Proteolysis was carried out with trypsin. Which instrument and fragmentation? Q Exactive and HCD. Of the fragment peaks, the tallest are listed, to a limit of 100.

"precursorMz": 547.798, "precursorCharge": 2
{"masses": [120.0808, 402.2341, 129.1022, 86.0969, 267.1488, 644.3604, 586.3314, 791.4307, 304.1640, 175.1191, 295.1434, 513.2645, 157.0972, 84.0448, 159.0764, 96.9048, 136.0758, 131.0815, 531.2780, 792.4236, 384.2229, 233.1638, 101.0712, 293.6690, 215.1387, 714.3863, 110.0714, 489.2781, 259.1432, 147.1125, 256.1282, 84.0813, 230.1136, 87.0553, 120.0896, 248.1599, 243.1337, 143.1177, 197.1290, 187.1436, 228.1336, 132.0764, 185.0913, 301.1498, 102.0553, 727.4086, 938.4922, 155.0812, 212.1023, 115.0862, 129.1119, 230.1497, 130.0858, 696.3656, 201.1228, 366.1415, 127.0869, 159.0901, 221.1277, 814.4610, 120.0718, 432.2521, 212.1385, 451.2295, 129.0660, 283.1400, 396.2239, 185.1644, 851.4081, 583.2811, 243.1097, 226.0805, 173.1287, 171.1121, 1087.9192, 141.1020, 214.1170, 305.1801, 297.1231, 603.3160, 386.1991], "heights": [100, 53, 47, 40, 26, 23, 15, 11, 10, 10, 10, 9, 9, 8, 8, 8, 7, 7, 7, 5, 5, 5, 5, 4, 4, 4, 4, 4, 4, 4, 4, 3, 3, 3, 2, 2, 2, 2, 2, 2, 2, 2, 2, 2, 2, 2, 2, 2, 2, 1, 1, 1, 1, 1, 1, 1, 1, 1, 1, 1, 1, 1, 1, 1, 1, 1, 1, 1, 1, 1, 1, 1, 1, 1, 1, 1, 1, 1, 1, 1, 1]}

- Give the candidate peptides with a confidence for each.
  GVFFIEPGTK
ID confidence: 99%

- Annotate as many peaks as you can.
  84.0448: E-18 immonium, 84.0813: K-17 immonium, 86.0969: L/I immonium, 102.0553: E immonium, 120.0808: F immonium, 127.0869: int. PG-28, 129.1022: a2, 130.0858: y1-17, 131.0815: int. GT-28, 147.1125: y1, 155.0812: int. PG, 157.0972: b2, 159.0764: int. GT, 215.1387: int. IE-28, 230.1497: y2-18, 243.1337: int. IE, 248.1599: y2, 256.1282: int. PGT, 267.1488: int. FF-28, 295.1434: int. FF, 304.1640: b3, 305.1801: y3, 384.2229: y4-18, 396.2239: y7(2+), 402.2341: y4, 451.2295: b4, 513.2645: y5-18, 531.2780: y5, 644.3604: y6, 791.4307: y7, 938.4922: y8

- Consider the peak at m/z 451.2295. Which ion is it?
  What appears at m/z 451.2295 is b4, namely the first 4 residues (GVFF), charge 1+.

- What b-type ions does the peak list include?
  b2, b3 and b4.

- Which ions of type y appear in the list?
  y1, y2, y3, y4, y5, y6, y7 and y8.

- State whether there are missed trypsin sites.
  None present.